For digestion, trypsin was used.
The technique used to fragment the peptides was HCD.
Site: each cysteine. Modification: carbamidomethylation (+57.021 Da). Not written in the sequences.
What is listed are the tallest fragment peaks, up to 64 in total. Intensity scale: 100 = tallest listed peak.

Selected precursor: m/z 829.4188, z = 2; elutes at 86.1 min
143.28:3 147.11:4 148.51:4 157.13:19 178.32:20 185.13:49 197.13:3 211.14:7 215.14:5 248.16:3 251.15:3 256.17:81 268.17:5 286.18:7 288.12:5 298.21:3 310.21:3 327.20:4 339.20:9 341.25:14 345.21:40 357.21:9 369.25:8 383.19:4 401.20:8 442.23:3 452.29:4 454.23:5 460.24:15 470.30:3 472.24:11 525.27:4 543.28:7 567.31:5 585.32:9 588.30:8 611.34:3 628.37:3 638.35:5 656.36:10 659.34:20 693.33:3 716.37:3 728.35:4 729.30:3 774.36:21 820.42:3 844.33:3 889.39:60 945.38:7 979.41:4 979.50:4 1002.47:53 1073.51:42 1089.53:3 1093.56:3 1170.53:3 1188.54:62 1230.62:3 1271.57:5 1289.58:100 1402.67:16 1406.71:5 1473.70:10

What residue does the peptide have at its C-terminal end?
Residue: lysine (K).

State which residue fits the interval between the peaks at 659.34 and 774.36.
Measured gap 115.02 versus residue mass 115.03: a match to aspartate (D).

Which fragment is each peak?
147.11 y1 | 248.16 y2 | 345.21 y3 | 460.24 y4 | 588.30 y5 | 659.34 y6 | 774.36 y7 | 889.39 y8 | 1002.47 y9 | 1073.51 y10 | 1188.54 y11 | 1289.58 y12 | 1402.67 y13 | 1473.70 y14 | 185.13 b2 | 256.17 b3 | 369.25 b4 | 470.30 b5 | 585.32 b6 | 656.36 b7 | 327.20 y3-H2O | 442.23 y4-H2O | 1170.53 y11-H2O | 1271.57 y12-H2O | 728.35 y14-H2O++ | 452.29 b5-H2O | 567.31 b6-H2O | 638.35 b7-H2O | 157.13 a2 | 341.25 a4 | 628.37 a7 | 820.42 precursor-H2O++ | 197.13 LT-H2O internal | 215.14 LT internal | 268.17 ALT-H2O internal | 286.18 ALT internal | 288.12 TDA internal | 357.21 AALT internal | 401.20 ALTD internal

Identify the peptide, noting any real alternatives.
LAALTDAIDDAQDPTK (almost certain, 99%)

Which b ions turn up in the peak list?
b2, b3, b4, b5, b6 and b7.

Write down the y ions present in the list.
y1, y2, y3, y4, y5, y6, y7, y8, y9, y10, y11, y12, y13 and y14.

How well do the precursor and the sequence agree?
The expected m/z is 829.4176, making the error +1.4 ppm.